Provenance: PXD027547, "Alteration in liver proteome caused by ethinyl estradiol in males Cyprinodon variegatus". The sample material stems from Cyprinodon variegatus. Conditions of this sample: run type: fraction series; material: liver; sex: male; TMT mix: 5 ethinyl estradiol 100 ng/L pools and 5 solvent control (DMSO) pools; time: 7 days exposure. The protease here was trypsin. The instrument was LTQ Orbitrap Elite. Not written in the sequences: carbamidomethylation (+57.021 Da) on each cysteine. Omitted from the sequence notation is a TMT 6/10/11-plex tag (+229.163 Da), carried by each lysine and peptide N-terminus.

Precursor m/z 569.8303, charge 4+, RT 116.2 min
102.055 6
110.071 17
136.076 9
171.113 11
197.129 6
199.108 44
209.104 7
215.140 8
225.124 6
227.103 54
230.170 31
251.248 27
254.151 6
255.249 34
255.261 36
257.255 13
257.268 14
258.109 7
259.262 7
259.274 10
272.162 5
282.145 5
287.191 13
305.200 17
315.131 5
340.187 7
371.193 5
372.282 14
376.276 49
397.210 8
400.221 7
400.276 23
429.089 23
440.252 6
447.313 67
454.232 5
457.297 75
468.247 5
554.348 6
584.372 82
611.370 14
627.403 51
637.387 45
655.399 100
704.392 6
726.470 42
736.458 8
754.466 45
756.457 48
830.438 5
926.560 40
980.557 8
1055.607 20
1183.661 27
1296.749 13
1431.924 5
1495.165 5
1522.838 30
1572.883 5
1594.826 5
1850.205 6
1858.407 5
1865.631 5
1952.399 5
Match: GLGPTVPELGAEGLTAHAK (0.95); or GLGPTVPELGAEGLATHAK (0.05)
Modified residues: only the fixed ones
Molecular formula: C96[13C]8H172N24[15N]2O30
Monoisotopic mass: 2275.2942 Da
Precursor error: -0.9 ppm
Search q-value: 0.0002
Species: Cyprinodon variegatus
Precursor neutral mass: 2275.292 Da
Residues whose order the peaks leave open: P7-E8, G10-A11, G13-L14, T15-A16
What each peak is (first sequence):
  102.055 immonium E
  110.071 immonium H
  171.113 int(LG)
  197.129 int(VP)
  199.108 int(PT)
  209.104 int(AH)
  215.140 int(LT)
  227.103 int(PE)
  230.170 whole tag
  254.151 int(GLT-H2O)
  258.109 int(GAE)
  272.162 int(GLT)
  287.191 b1+
  315.131 int(GAEG)
  340.187 int(PEL)
  371.193 int(ELGA)
  372.282 a2+
  376.276 y1+
  397.210 int(PELG)
  400.276 b2+
  447.313 y2+
  457.297 b3+
  468.247 int(PELGA)
  554.348 b4+
  584.372 y3+
  627.403 a5+
  637.387 b5-H2O+
  655.399 b5+
  704.392 y12-H2O++
  726.470 a6+
  736.458 b6-H2O+
  754.466 b6+
  756.457 y5+
  926.560 y7+
  980.557 b8+
  1055.607 y8+
  1183.661 y10+
  1296.749 y11+
  1522.838 y13+